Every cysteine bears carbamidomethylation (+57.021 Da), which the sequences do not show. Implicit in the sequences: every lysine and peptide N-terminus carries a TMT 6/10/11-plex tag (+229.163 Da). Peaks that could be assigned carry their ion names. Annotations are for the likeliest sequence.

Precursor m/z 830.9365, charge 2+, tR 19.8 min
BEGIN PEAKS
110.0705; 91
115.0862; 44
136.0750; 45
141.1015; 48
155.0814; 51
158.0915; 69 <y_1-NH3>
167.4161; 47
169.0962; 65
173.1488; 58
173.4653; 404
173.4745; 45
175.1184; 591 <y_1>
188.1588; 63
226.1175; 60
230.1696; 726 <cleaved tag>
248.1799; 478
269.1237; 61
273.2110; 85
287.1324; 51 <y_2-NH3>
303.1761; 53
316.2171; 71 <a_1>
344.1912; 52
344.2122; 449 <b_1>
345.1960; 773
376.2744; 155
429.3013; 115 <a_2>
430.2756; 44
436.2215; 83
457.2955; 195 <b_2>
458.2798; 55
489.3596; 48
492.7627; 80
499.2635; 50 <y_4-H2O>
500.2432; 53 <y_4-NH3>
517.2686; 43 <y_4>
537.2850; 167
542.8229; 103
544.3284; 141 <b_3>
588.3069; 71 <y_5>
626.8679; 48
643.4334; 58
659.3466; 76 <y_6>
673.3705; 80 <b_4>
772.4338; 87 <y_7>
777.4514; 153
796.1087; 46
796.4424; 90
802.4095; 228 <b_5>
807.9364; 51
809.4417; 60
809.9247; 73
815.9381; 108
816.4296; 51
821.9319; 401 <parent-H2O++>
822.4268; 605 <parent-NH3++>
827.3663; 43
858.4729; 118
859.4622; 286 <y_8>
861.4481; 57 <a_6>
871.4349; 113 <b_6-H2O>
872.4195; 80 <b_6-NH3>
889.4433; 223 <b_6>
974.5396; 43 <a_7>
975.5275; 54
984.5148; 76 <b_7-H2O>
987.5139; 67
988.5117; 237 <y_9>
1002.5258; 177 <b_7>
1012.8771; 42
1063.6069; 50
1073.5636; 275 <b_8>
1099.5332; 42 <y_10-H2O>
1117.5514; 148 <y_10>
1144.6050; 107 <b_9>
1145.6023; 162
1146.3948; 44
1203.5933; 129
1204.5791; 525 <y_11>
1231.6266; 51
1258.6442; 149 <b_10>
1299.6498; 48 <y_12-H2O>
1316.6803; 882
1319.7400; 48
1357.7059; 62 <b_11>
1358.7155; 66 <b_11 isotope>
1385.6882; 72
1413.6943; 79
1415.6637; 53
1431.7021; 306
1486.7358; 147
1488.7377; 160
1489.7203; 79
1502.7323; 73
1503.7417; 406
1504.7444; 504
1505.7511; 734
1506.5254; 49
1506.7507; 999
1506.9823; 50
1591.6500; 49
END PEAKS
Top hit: NLSEESLAANVQ(+0.98)R (high)
Modifications: deamidation on Q12
Molecular formula: C66[13C]4H118N19[15N]O26
Monoisotopic mass: 1659.8631 Da
Precursor error: -2.8 ppm
Bonds covered: 12 of 12
From protein: 60S ribosomal protein L13 (CTHT_0045000, G0S992)
Organism: Chaetomium thermophilum
Residues the ladder does not order: none

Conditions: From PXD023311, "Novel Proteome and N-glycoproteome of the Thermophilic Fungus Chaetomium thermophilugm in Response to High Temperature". Species: Thermochaetoides thermophila. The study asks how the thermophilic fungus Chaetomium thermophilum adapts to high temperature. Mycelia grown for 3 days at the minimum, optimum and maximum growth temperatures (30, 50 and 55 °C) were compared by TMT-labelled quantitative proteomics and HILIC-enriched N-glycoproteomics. The peptides result from digestion with trypsin. Instrument: Q Exactive Plus, HCD.